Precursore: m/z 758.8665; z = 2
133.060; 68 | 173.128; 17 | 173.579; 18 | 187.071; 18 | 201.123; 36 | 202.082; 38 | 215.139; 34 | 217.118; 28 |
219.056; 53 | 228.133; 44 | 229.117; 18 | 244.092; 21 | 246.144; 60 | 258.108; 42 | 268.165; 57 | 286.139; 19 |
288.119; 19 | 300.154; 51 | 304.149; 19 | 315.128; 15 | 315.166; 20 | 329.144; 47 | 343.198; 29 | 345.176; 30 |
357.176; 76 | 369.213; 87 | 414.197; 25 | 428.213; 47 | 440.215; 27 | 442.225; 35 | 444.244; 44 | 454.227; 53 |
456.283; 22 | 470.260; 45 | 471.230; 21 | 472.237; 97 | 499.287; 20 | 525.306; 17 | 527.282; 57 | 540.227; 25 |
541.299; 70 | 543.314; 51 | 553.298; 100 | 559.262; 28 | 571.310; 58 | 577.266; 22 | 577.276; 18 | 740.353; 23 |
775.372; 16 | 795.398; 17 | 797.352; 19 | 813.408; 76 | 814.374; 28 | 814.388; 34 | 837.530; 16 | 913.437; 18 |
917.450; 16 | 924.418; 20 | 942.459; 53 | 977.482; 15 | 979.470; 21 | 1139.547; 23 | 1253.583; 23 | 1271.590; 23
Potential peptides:
1. ATIGEVGNAEQSNIN (99%)
Mods: none; Molecular formula: C61H101N19O26; Error: +1.3 ppm; Backbone bonds with an ion: 8 of 14; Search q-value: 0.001; Taxon: Schaalia odontolytica; Neutral mass: 1515.718 Da; Peptide ends: one end was not made by the enzyme; Residues the ladder does not order: A1-G4, G7-N8, Q11-N13
Fragment matches:
133.060; 68 = y1 | 173.128; 17 = ? | 173.579; 18 = ? | 187.071; 18 = ? | 201.123; 36 = ? | 202.082; 38 = ? | 215.139; 34 = ? | 217.118; 28 = ? |
219.056; 53 = ? | 228.133; 44 = y2-18 | 229.117; 18 = y2-17 | 244.092; 21 = ? | 246.144; 60 = y2 | 258.108; 42 = ? | 268.165; 57 = b3-18 | 286.139; 19 = internal-GEV |
288.119; 19 = ? | 300.154; 51 = internal-IGE | 304.149; 19 = ? | 315.128; 15 = internal-NAE | 315.166; 20 = internal-SNI | 329.144; 47 = internal-AEQ | 343.198; 29 = b4 | 345.176; 30 = ? |
357.176; 76 = ? | 369.213; 87 = ? | 414.197; 25 = ? | 428.213; 47 = ? | 440.215; 27 = ? | 442.225; 35 = ? | 444.244; 44 = a5 | 454.227; 53 = b5-18 |
456.283; 22 = ? | 470.260; 45 = ? | 471.230; 21 = ? | 472.237; 97 = b5 | 499.287; 20 = ? | 525.306; 17 = ? | 527.282; 57 = ? | 540.227; 25 = ? |
541.299; 70 = ? | 543.314; 51 = a6 | 553.298; 100 = b6-18 | 559.262; 28 = ? | 571.310; 58 = b6 | 577.266; 22 = ? | 577.276; 18 = ? | 740.353; 23 = ? |
775.372; 16 = y7 | 795.398; 17 = b9-18 | 797.352; 19 = ? | 813.408; 76 = b9 | 814.374; 28 = ? | 814.388; 34 = ? | 837.530; 16 = ? | 913.437; 18 = ? |
917.450; 16 = ? | 924.418; 20 = ? | 942.459; 53 = b10 | 977.482; 15 = ? | 979.470; 21 = ? | 1139.547; 23 = b12-18 | 1253.583; 23 = b13-18 | 1271.590; 23 = b13

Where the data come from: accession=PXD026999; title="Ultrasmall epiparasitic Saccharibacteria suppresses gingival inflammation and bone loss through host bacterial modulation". Species of origin: Schaalia odontolytica. Sample details: material: cell wall; medium: brain heart infusion (BHI) broth; time: 24 h growth; extract: mutanolysin-released cell wall proteins. Protein cleavage by trypsin. Instrument = Orbitrap Fusion.